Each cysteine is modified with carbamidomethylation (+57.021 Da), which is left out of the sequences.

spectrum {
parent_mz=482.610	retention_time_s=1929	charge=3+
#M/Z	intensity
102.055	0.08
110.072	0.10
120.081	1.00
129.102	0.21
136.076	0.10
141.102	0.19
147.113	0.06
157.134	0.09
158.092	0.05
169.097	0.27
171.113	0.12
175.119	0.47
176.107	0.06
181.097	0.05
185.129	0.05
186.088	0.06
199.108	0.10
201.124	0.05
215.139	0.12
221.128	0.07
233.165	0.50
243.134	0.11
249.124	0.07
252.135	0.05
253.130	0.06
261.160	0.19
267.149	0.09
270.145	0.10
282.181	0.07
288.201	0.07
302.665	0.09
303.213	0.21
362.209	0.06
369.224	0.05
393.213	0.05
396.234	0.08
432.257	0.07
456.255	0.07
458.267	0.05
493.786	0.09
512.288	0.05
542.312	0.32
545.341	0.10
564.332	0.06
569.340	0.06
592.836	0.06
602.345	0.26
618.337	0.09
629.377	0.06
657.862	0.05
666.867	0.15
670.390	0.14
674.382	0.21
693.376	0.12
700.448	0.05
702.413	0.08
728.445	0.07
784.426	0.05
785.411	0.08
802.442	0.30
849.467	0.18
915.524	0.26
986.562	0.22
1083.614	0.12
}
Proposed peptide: IFTPALQELEKR via the M+1 peak (confidence 0.90)
Mods: none; Calculated mass: 1443.8086 Da; Intensity explained: 71%; Observed mass: 1444.808 Da (M+1 peak); Residues whose order the peaks leave open: I1-F2
Marked peaks: 102.055 is E immonium | 120.081 is F immonium | 141.102 is internal PA-CO | 157.134 is internal AL-CO | 158.092 is y1-NH3 | 169.097 is internal PA | 171.113 is internal TP-CO | 175.119 is y1 | 181.097 is internal TP-H2O | 185.129 is internal AL | 199.108 is internal TP | 215.139 is internal EL-CO | 221.128 is internal FT-CO | 233.165 is a2 | 243.134 is internal EL | 249.124 is internal FT | 252.135 is internal TPA-H2O | 261.160 is b2 | 270.145 is internal TPA | 282.181 is internal PAL | 303.213 is y2 | 362.209 is b3 | 393.213 is y6-NH3++ | 432.257 is y3 | 458.267 is y7++ | 493.786 is y8++ | 512.288 is b5-H2O | 542.312 is y9++ | 545.341 is y4 | 592.836 is y10++ | 657.862 is y11-NH3++ | 674.382 is y5 | 784.426 is y6-H2O | 785.411 is y6-NH3 | 802.442 is y6 | 915.524 is y7 | 986.562 is y8 | 1083.614 is y9

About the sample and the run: The sample was obtained from Echinococcus multilocularis. Conditions of this sample: material: metacestode vesicle tissue; method: nanoLC C18, Q Exactive, data-dependent label-free. Digestion: trypsin. The technique used to fragment the peptides was HCD.